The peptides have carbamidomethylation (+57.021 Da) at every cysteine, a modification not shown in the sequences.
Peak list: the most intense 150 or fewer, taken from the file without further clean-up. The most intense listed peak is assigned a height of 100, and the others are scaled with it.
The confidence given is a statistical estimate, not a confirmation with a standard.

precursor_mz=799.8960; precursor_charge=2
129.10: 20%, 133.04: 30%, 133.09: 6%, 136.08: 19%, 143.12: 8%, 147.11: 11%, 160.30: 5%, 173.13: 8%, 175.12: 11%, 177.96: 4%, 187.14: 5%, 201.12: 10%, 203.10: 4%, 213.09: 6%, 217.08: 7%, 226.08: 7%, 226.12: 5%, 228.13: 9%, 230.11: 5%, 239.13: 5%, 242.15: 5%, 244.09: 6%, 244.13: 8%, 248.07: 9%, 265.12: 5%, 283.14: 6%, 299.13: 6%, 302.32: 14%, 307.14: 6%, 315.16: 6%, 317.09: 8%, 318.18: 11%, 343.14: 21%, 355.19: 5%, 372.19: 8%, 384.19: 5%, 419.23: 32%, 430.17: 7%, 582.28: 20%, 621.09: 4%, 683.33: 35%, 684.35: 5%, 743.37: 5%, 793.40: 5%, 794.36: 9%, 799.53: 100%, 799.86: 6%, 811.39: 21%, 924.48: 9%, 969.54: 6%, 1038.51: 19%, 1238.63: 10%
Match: ISCSLNLQTYTGNK (99%)
PTMs: only the fixed ones | Calculated monoisotopic mass: 1597.7770 Da | Explained intensity: 56% | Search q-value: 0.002 | Observed mass: 1597.777 Da | Termini: one end was not made by the enzyme
Peak annotations: 129.10 -> y1-H2O, 133.04 -> imm(C(cam)), 136.08 -> imm(Y), 147.11 -> y1, 173.13 -> a2, 201.12 -> b2, 228.13 -> int LN, 230.11 -> int QT, 242.15 -> int LQ, 244.13 -> y2-NH3, 248.07 -> int SC, 265.12 -> int TY, 315.16 -> int SLN, 318.18 -> y3, 343.14 -> b3-H2O, 419.23 -> y4, 430.17 -> b4-H2O, 582.28 -> y5, 683.33 -> y6, 794.36 -> y7-NH3, 811.39 -> y7, 924.48 -> y8, 1038.51 -> y9, 1238.63 -> y11

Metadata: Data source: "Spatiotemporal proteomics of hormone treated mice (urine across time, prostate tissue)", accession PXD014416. Material from Mus musculus was analysed. Sample details: material: prostate; treatment: untreated; time: 8 weeks. Proteins were cut into peptides with trypsin. Mass spectrometer Q Exactive, fragmentation HCD.